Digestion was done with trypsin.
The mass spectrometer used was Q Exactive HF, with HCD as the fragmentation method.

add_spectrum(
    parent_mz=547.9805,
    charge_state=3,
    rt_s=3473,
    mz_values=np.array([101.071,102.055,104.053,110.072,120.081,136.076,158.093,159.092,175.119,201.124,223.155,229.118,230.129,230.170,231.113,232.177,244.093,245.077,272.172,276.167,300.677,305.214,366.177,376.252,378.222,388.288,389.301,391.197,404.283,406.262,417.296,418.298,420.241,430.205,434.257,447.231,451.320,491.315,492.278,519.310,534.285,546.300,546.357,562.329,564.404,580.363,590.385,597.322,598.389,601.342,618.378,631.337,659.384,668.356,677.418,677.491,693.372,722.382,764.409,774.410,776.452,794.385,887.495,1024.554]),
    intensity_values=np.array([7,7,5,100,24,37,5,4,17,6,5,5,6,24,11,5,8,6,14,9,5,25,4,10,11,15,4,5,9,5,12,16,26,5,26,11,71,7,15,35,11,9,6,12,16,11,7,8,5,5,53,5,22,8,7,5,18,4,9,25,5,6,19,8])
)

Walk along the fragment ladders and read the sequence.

The precursor's neutral mass is 1640.920 Da, given m/z 547.9805 and charge 3+.

Stepping through the y ions from the C-terminus, beginning from water plus a proton (19.018):
y1 175.119: +156.101 = R
y 447.231: +272.112 = a stretch that the mass alone does not identify
y 546.300: +99.069 = V
y 659.384: +113.084 = L/I
y 774.410: +115.026 = D
y 887.495: +113.085 = L/I
y 1024.554: +137.059 = H
Gap from the last y ion to MH+: 617.37 = a stretch that the mass alone does not identify

Take a proton (1.007) as the start and read the b series from the N-terminus:
b1 420.241: +419.234 = D with the terminal +304.21
b2 519.310: +99.069 = V
b3 618.378: +99.068 = V

So far the sequence reads (+304.21)-DVVHLDLV<gap 272.112>R, with masses in place of the unread parts. Leu and Ile weigh the same, so both are written L.

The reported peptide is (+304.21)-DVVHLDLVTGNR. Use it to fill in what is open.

272.112 Da is TGN, whose residues add up to 272.112.
Its calculated mass is 1640.917 Da, and the precursor gives 1640.920.

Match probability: 99%
Labelled peaks: 110.07 (imm H), 158.09 (y1-17), 175.12 (y1), 201.12 (int. VT), 229.12 (int. LD), 305.21 (whole tag), 366.18 (int. HLD), 378.22 (b4^2), 420.24 (b1), 430.21 (y4-17), 447.23 (y4), 491.32 (a2), 492.28 (b6^2), 519.31 (b2), 546.30 (y5), 590.39 (a3), 618.38 (b3), 659.38 (y6), 774.41 (y7), 887.50 (y8), 1024.55 (y9)